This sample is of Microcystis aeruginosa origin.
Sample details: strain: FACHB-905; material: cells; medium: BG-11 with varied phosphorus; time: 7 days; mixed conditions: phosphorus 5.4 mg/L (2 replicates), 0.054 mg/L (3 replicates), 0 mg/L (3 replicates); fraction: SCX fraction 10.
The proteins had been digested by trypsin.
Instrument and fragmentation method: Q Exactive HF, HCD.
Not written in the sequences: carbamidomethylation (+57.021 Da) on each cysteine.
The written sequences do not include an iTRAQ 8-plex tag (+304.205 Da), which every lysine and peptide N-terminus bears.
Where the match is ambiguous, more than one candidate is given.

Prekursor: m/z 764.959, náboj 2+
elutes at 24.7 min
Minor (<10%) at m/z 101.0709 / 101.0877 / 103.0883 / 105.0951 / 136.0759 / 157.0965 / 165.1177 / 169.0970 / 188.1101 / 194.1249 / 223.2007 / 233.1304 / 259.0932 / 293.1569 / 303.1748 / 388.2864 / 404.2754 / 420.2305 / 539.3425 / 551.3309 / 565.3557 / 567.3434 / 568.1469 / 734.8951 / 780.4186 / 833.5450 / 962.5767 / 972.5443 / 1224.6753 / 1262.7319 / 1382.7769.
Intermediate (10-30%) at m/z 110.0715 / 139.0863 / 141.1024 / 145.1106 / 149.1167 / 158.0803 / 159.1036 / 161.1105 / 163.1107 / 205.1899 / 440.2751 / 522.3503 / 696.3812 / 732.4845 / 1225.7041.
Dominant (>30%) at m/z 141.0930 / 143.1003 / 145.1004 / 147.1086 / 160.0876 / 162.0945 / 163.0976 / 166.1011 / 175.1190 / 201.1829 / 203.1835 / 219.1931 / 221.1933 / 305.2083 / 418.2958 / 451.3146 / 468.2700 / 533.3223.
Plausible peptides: {"YVETPIAK": 0.90}
Mods: only the fixed ones
Share of listed intensity explained: 17%
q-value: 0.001
Taxon: Microcystis aeruginosa
Measured neutral mass: 1527.903 Da
Order not fixed by the main ion series: P5-I6
Assignments: y1 at 451.3146; y2 at 522.3503; y4 at 732.4845; y5 at 833.5450; y6 at 962.5767; b1 at 468.2700; b2 at 567.3434; b3 at 696.3812; a1 at 440.2751; a2 at 539.3425; imm Y at 136.0759; tag ion at 305.2083